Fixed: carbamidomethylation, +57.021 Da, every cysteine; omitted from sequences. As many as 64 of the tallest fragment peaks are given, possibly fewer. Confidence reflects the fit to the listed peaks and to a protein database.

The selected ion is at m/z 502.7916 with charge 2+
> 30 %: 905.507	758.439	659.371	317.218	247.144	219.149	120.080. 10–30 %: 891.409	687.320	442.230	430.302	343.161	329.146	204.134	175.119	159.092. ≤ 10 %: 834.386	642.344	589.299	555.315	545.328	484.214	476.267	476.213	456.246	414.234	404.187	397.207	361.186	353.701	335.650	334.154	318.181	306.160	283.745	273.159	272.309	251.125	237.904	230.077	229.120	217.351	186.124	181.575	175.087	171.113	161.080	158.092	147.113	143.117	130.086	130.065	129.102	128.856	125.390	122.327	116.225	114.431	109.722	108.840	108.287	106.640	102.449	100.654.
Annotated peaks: {"immonium F": 120.080, "a2": 219.149, "y7": 758.439, "b2": 247.144, "y6": 659.371, "y8": 905.507, "y3": 317.218, "int VND": 329.146, "y2": 204.134, "int NDI": 343.161, "y4": 430.302, "int VNDI": 442.230, "int NDIL": 456.246, "y5": 545.328, "y1-H2O": 129.102, "int ND": 230.077, "int FVND": 476.213, "y6-NH3": 642.344, "y1": 147.113, "int FVN": 361.186, "y1-NH3": 130.086, "int DI": 229.120, "y2-H2O": 186.124}
First choice: VFVNDILGK
Confidence in the match: confident
Could also be: none
Formula: C47H77N11O13; Theoretical neutral mass: 1003.5702 Da; Mass error: -1.6 ppm; Intensity explained: 71%; Bonds covered: 8 of 8; Organism: Flavobacterium johnsoniae; Residues whose order the peaks leave open: none
Further peaks fit a co-eluting peptide: LGFWPGGDR, 2+, precursor 502.75. Ions: b2 171.113, y1 175.119, b3 318.181, y4 404.187, y6 687.320, y7 834.386, y8 891.409

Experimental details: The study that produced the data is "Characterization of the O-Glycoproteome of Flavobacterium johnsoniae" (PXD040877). The biological source of the sample is Flavobacterium johnsoniae UW101. Protease for the digest: trypsin. Mass spectrometer: Orbitrap Fusion Lumos.